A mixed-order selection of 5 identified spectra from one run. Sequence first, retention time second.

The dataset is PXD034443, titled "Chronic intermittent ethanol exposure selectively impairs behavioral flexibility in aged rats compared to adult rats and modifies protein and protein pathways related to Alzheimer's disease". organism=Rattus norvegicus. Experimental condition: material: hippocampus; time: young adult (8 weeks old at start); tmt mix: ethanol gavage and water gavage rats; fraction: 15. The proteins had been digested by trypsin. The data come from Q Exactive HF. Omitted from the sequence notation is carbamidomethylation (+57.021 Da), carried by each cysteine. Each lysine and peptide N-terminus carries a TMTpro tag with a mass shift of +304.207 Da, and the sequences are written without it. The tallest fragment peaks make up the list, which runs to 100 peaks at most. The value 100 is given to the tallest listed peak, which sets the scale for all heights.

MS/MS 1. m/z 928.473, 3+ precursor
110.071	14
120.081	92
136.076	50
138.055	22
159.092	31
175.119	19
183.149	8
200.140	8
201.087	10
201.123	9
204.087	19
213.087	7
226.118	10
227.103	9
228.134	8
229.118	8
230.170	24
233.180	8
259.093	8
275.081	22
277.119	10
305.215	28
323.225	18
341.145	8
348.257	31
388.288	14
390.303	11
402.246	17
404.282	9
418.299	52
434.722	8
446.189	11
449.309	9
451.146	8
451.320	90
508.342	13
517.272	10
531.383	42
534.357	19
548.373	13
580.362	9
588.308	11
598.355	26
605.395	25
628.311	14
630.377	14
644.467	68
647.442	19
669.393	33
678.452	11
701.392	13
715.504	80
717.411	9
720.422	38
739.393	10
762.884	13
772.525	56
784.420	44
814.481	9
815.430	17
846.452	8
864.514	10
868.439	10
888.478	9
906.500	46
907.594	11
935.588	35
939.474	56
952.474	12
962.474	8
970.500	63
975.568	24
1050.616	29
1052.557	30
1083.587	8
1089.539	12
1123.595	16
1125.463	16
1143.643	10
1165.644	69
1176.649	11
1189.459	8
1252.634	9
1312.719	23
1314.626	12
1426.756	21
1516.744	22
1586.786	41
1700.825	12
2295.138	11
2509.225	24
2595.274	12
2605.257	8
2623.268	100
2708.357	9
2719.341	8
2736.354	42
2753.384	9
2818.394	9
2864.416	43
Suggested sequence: LLLAGYDDFNCNIWDAM[Oxidation]K (prob. 0.99)
Ions assigned:
120.08	imm F
136.08	imm Y
159.09	imm W
200.14	internal-NI-CO
228.13	internal-NI
275.08	internal-NC
305.22	whole tag
390.30	a1
418.30	b1
451.15	internal-GYDD
451.32	y1
531.38	b2
534.36	y2-CH4SO
598.36	y2
605.40	y3-CH4SO
644.47	b3
669.39	y3
715.50	b4
720.42	y4-CH4SO
772.53	b5
784.42	y4
906.50	y5-CH4SO
907.59	a6
935.59	b6
970.50	y5
1050.62	b7
1083.59	y6
1165.64	b8
1312.72	b9
1426.76	b10
1586.79	b11
1700.83	b12
Eluted at 98.3 min

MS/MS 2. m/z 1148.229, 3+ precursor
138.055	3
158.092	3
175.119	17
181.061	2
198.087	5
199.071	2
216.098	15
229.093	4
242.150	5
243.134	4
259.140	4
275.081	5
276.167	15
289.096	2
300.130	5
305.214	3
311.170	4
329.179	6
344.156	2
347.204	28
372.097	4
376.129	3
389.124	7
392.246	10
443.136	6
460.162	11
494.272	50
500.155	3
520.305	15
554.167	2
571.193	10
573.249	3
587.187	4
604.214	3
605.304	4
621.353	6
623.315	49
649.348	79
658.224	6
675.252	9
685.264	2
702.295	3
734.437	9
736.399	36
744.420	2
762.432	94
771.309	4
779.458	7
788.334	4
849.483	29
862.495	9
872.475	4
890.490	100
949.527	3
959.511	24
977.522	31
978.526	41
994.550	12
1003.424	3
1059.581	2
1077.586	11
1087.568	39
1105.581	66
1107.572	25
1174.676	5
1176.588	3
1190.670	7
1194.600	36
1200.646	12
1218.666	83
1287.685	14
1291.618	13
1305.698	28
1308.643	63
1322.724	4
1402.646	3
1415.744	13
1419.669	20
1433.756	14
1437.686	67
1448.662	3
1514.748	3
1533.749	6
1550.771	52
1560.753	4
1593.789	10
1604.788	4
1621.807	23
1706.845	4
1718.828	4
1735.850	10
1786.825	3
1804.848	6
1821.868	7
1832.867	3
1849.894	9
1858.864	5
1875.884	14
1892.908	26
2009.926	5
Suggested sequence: SQELQSQLSQCNNALENSEELLEFATR (prob. 0.99)
Ions assigned:
158.09	y1-NH3
175.12	y1
198.09	internal-QS-H2O
216.10	internal-QS
229.09	internal-NN
242.15	internal-LQ
243.13	internal-EL
259.14	y2-NH3
275.08	internal-CN
276.17	y2
289.10	internal-QC
300.13	internal-NNA
305.21	whole tag
344.16	internal-QSQ
347.20	y3
376.13	internal-SQC
389.12	internal-CNN
392.25	b1
460.16	internal-CNNA
494.27	y4
520.31	b2
605.30	y5-H2O
621.35	a3
623.32	y5
649.35	b3
734.44	a4
736.40	y6
744.42	b4-H2O
762.43	b4
849.48	y7
862.50	a5
872.48	b5-H2O
890.49	b5
949.53	a6
959.51	b6-H2O
977.52	b6
978.53	y8
1077.59	a7
1087.57	b7-H2O
1105.58	b7
1107.57	y9
1176.59	y10-H2O
1190.67	a8
1194.60	y10
1200.65	b8-H2O
1218.67	b8
1287.69	b9-H2O
1291.62	y11-NH3
1305.70	b9
1308.64	y11
1415.74	b10-H2O
1419.67	y12-H2O
1433.76	b10
1437.69	y12
1533.75	y13-NH3
1550.77	y13
1593.79	b11
1604.79	y14-NH3
1621.81	y14
1718.83	y15-NH3
1735.85	y15
1804.85	b13-NH3
1821.87	b13
1832.87	y16-NH3
1849.89	y16
1875.88	b14-NH3
1892.91	b14
2009.93	y17
Eluted at 95.1 min

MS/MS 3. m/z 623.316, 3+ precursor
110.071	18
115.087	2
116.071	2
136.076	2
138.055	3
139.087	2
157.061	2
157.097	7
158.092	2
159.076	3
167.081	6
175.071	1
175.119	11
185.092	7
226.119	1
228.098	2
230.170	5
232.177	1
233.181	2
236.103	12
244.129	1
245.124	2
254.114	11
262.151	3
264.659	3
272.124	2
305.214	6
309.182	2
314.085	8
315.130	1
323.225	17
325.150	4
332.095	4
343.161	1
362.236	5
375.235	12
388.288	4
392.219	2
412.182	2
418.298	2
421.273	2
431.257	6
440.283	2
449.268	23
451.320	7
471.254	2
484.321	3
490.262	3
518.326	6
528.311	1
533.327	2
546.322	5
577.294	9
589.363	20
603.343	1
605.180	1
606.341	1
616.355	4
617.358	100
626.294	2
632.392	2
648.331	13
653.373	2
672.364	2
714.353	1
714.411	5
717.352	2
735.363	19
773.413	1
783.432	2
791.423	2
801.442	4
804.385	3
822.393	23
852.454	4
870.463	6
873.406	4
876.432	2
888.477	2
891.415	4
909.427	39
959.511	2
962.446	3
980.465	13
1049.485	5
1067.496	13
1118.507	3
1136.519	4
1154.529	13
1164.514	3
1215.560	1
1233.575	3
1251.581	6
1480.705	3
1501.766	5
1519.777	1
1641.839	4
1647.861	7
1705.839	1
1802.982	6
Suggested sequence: GSPAPSSASSSASDLSR (prob. 0.99)
Ions assigned:
157.06	internal-SS-H2O
157.10	internal-SP-CO
158.09	y1-NH3
159.08	internal-SA
167.08	internal-SP-H2O
175.07	internal-SS
175.12	y1
185.09	internal-SP
245.12	y2-NH3
254.11	internal-PSS-H2O
262.15	y2
272.12	internal-PSS
305.21	whole tag
343.16	internal-APSS
362.24	b1
375.24	y3
421.27	a2
431.26	b2-H2O
449.27	b2
490.26	y4
518.33	a3
528.31	b3-H2O
546.32	b3
577.29	y5
589.36	a4
617.36	b4
626.29	y13²⁺
648.33	y6
714.41	b5
717.35	y7-H2O
735.36	y7
783.43	b6-H2O
801.44	b6
804.39	y8-H2O
822.39	y8
870.46	b7-H2O
888.48	b7
891.42	y9-H2O
909.43	y9
959.51	b8
962.45	y10-H2O
980.47	y10
1049.49	y11-H2O
1067.50	y11
1136.52	y12-H2O
1154.53	y12
1233.58	y13-H2O
1251.58	y13
Eluted at 32.3 min

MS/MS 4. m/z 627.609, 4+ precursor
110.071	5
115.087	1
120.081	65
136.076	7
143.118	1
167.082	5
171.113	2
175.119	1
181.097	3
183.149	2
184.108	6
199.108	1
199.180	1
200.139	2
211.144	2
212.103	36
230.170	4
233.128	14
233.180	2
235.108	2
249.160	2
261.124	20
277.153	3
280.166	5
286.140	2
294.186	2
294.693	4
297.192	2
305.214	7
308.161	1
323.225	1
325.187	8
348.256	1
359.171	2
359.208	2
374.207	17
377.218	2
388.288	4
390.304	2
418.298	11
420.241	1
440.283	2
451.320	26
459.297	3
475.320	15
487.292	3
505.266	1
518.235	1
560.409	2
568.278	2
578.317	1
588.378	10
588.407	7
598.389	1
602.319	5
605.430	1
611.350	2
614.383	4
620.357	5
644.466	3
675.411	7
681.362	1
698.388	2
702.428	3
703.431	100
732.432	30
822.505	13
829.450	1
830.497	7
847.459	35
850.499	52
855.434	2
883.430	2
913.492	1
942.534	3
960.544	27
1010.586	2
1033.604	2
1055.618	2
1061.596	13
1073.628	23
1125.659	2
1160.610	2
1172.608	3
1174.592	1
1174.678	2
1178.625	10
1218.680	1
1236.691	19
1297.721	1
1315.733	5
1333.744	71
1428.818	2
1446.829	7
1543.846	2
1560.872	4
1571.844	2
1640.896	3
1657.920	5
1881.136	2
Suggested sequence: LGLDFPNLPYLIDGSHK (prob. 0.99)
Ions assigned:
110.07	imm H
120.08	imm F
136.08	imm Y
143.12	internal-GL-CO
171.11	internal-GL
183.15	internal-LP-CO
184.11	internal-PN-CO
211.14	internal-LP
212.10	internal-PN
233.13	internal-PY-CO
249.16	internal-YL-CO
261.12	internal-PY
277.15	internal-YL
286.14	internal-GLD
294.69	y2²⁺
305.21	whole tag
325.19	internal-PNL
359.17	internal-FPN
374.21	internal-LPY
390.30	a1
418.30	b1
451.32	y1
475.32	b2
487.29	internal-LPYL
505.27	internal-YLID
560.41	a3
588.38	y2
588.41	b3
602.32	internal-PYLID
675.41	y3
698.39	internal-PNLPYL
703.43	b4
732.43	y4
822.51	a5
847.46	y5
850.50	b5
942.53	y6-H2O
960.54	y6
1033.60	a7
1055.62	y7-H2O
1061.60	b7
1073.63	y7
1174.68	b8
1218.68	y8-H2O
1236.69	y8
1315.73	y9-H2O
1333.74	y9
1428.82	y10-H2O
1446.83	y10
1543.85	y11-NH3
1560.87	y11
1640.90	y12-NH3
1657.92	y12
Eluted at 95.8 min

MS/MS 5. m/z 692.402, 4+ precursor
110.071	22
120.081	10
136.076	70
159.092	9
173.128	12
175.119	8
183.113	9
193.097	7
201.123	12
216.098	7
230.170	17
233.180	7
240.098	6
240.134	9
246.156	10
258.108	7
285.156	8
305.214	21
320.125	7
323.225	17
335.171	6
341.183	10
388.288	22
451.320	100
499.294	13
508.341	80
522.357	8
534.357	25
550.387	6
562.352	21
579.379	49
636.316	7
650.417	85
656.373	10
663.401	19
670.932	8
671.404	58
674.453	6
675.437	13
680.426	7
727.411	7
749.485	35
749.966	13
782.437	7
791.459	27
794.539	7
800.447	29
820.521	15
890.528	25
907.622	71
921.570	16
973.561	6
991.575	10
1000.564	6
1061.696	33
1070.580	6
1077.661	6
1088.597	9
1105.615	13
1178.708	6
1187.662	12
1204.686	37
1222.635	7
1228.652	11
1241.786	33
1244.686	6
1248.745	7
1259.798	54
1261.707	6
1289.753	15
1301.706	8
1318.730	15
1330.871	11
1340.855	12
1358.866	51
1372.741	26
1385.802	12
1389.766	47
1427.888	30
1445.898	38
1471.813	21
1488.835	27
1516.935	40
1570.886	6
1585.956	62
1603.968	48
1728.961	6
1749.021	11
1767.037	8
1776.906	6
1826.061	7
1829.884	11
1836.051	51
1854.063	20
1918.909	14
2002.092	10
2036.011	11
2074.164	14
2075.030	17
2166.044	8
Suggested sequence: GKLPGPTVSASYSLEYGK (prob. 0.99)
Ions assigned:
136.08	imm Y
173.13	internal-TV-CO
183.11	internal-TV-H2O
201.12	internal-TV
305.21	whole tag
451.32	y1
508.34	y2
670.93	b8-H2O²⁺
671.40	y3
749.97	b10-H2O²⁺
782.44	y4-H2O
794.54	b2
800.45	y4
907.62	b3
1000.56	y6
1061.70	b5
1241.79	b7-H2O
1259.80	b7
1330.87	a8
1340.86	b8-H2O
1358.87	b8
1427.89	b9-H2O
1445.90	b9
1516.94	b10
1585.96	b11-H2O
1603.97	b11
1749.02	b12-H2O
1767.04	b12
1826.06	a13
1836.05	b13-H2O
1854.06	b13
Eluted at 66.6 min